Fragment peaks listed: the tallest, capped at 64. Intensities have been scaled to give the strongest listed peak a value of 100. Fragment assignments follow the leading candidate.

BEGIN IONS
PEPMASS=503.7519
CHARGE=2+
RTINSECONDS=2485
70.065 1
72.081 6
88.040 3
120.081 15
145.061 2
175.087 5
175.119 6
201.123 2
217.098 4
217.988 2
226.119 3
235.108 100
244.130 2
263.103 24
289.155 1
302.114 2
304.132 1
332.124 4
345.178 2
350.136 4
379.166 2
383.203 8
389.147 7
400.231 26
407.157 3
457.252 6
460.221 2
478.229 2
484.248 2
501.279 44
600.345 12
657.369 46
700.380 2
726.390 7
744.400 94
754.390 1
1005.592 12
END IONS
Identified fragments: y1 175.119 | y3 400.231 | y4 501.279 | y5 600.345 | y6 657.369 | y7 744.400 | b2 263.103 | b3 350.136 | b4 407.157 | y3-NH3 383.203 | y4-NH3 484.248 | y7-H2O 726.390 | b3-H2O 332.124 | b4-H2O 389.147 | a1 88.040 | a2 235.108 | int(SG) 145.061 | int(VT) 201.123 | int(PQ) 226.119 | int(SGV) 244.130 | int(SGVT) 345.178 | imm(P) 70.065 | imm(V) 72.081 | imm(F) 120.081
Peptide matches:
1. DFSGVTPQR (99%)
Chemical formula: C43H67N13O15
Monoisotopic mass: 1005.4880 Da
Share of listed intensity explained: 91%
Backbone bonds with an ion: 6 of 8
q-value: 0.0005
Source protein: Cell division cycle 5-like protein (CDC5L, Q99459)
Protein positions: 391-399
Species: Homo sapiens
Precursor neutral mass: 1005.489 Da
Residues whose order the peaks leave open: D1-F2, P7-Q8

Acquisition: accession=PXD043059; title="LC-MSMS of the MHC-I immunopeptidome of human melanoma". The specimen is from Homo sapiens. The sample: extract: MHC class I immunoprecipitated peptides. Peptides analyzed as is, no protease digest. Data were collected on orbitrap.